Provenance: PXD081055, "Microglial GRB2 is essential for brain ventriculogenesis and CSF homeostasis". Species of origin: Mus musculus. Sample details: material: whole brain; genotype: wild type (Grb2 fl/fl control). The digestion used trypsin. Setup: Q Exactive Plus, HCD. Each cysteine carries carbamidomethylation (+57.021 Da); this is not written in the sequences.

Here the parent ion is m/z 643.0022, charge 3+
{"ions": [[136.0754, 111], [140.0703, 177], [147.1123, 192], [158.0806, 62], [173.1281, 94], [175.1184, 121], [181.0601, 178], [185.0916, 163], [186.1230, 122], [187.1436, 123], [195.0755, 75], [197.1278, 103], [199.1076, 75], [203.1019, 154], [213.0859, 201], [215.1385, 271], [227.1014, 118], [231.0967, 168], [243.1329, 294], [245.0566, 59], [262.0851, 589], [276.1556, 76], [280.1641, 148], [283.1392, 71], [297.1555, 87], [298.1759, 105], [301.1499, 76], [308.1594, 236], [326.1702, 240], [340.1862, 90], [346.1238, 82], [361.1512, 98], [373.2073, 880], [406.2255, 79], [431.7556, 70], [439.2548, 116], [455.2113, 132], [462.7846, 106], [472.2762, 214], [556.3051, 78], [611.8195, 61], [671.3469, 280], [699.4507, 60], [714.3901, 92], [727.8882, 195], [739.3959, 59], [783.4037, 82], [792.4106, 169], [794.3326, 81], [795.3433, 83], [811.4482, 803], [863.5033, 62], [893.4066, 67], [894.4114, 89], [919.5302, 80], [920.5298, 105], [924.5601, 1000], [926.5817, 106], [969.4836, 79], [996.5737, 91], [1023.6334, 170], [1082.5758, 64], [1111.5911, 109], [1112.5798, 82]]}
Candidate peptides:
- ETIELTEDGKPLEVPEK [confident]
Elemental formula: C84H139N19O32
Calculated mass: 1925.9834 Da
Intensity explained: 55%
From protein: Vesicular glutamate transporter 2 (Slc17a6, Q8BLE7)
Location: 39-55
Observed mass: 1925.985 Da
Residues whose order the peaks leave open: E1-T2, T6-E7, G9-K10, L12-E13
Matched peaks: y(1) at 147.1123 | y(2) at 276.1556 | y(3) at 373.2073 | y(4) at 472.2762 | y(6) at 714.3901 | y(7) at 811.4482 | y(7) 2+ at 406.2255 | y(9) at 996.5737 | y(10) at 1111.5911 | y(10) 2+ at 556.3051 | y(12) 2+ at 671.3469 | y(13) 2+ at 727.8882 | y(14) 2+ at 792.4106 | b(2) at 231.0967 | y(11)-H2O 2+ at 611.8195 | y(14)-H2O 2+ at 783.4037 | b(2)-H2O at 213.0859 | b(3)-H2O at 326.1702 | b(4)-H2O at 455.2113 | a(2) at 203.1019 | int GK at 186.1230 | int TI-CO at 187.1436 | int VP at 197.1278 | int PE-CO at 199.1076 | int TI at 215.1385 | int PE at 227.1014 | int IE at 243.1329 | int DGK at 301.1499 | int PLE at 340.1862 | int TED at 346.1238 | int PLEV at 439.2548